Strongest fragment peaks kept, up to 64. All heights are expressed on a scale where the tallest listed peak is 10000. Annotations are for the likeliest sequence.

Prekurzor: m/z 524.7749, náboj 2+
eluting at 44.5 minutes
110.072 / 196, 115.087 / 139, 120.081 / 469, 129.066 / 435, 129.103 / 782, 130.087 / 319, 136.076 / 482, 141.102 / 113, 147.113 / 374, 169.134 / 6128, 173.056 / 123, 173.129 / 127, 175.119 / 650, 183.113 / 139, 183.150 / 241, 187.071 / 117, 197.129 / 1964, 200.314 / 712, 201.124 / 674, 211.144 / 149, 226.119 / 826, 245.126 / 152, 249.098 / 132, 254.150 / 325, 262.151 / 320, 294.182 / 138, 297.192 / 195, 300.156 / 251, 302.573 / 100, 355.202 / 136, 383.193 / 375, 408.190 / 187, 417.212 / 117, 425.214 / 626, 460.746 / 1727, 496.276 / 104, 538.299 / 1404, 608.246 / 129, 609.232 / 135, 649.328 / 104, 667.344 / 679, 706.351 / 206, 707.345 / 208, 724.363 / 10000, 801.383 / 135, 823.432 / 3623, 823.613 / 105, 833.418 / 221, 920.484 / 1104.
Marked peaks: y6+ (724.363) | internal PV-CO (169.134) | y7+ (823.432) | internal PV (197.129) | y8++ (460.746) | y4+ (538.299) | y8+ (920.484) | b3+ (226.119) | y5+ (667.344) | y1+ (175.119) | y3+ (425.214) | imm Y (136.076) | b2+ (129.066) | internal PVGE (383.193) | internal PVG (254.150) | y2+ (262.151) | internal GEL (300.156) | y6-H2O+ (706.351) | y3-NH3+ (408.190) | y2-NH3+ (245.126) | internal GE (187.071) | y5-H2O+ (649.328) | internal PVGEL (496.276)
Best candidate: GAPVGELYSR
ID confidence: very high, 99%
Precursor error: +0.3 ppm; Backbone bonds with an ion: 8 of 9; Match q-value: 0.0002; Species: Tenebrio molitor; Stretches of unproven order: G1-A2

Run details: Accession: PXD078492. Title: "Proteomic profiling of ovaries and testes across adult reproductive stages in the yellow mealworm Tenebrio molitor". The sample was obtained from Tenebrio molitor. Sample conditions: material: ovary; time: 1 days post-eclosion. The peptides come from proteins digested with trypsin. Acquisition: HCD on Q Exactive HF.